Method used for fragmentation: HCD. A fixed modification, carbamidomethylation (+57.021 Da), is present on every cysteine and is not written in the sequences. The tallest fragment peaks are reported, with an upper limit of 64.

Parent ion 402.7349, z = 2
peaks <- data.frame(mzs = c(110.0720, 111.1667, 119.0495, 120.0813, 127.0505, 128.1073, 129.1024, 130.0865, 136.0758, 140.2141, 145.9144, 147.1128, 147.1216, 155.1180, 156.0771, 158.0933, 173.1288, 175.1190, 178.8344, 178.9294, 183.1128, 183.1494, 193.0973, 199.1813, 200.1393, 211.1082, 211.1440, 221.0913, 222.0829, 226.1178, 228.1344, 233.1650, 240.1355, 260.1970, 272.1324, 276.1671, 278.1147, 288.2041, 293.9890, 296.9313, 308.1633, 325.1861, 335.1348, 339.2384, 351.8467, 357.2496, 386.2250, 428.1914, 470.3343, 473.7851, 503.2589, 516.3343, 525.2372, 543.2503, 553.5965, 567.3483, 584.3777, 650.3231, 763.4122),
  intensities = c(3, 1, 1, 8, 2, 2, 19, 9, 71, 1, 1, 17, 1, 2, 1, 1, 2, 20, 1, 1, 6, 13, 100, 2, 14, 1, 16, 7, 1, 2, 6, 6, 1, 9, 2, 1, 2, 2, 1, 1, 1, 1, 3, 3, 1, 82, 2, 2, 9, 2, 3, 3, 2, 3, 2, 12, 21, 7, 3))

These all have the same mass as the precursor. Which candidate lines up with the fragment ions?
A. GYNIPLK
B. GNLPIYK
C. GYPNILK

Best fit: A
A count of matched b and y ions gives 7 for A, 1 for B and 4 for C.

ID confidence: confident, 98%
Ions assigned:
* 129.1024 = y1-H2O+
* 130.0865 = y1-NH3+
* 136.0758 = Imm-Y
* 147.1128 = y1+
* 183.1494 = int. IP-CO
* 193.0973 = a2+
* 200.1393 = int. NI-CO
* 211.1440 = int. IP
* 221.0913 = b2+
* 228.1344 = int. NI
* 260.1970 = y2+
* 278.1147 = int. YN
* 325.1861 = int. NIP
* 335.1348 = b3+
* 339.2384 = y3-H2O+
* 357.2496 = y3+
* 470.3343 = y4+
* 567.3483 = y5-NH3+
* 584.3777 = y5+